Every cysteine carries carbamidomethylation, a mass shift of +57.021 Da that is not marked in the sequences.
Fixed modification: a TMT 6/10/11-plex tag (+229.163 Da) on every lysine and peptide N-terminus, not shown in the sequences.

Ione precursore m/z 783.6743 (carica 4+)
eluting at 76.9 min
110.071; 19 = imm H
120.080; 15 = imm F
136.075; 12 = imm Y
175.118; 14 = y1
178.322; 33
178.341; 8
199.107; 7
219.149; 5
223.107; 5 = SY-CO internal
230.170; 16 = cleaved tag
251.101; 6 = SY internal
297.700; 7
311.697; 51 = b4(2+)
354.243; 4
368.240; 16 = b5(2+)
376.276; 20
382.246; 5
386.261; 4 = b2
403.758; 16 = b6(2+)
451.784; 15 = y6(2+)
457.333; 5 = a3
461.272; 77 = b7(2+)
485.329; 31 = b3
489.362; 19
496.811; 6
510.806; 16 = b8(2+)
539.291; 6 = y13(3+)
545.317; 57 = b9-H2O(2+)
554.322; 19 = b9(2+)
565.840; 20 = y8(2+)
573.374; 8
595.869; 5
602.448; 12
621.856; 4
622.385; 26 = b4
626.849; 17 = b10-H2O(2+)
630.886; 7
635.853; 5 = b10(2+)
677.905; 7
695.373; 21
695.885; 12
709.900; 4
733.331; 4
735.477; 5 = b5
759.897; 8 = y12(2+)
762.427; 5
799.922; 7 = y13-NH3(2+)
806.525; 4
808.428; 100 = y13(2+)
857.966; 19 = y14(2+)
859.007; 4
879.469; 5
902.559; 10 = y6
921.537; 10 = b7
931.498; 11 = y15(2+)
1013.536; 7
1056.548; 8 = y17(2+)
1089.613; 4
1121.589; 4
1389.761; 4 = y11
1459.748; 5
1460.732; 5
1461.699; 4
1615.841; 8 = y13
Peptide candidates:
* VGVHIADVSYFVPEGSDLDKVAAER: 99%
Error: -0.8 ppm
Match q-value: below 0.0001
Taxon: Homo sapiens

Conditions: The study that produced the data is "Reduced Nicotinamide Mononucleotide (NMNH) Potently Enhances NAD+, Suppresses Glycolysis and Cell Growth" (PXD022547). Sample from Homo sapiens. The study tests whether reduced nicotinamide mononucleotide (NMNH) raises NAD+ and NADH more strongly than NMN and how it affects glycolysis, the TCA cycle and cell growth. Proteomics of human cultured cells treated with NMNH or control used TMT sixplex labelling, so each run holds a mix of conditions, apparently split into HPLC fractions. Recorded for this sample: material: cultured cells. Digested with trypsin. The instrument in this experiment was Orbitrap Fusion Lumos; ions were fragmented by HCD.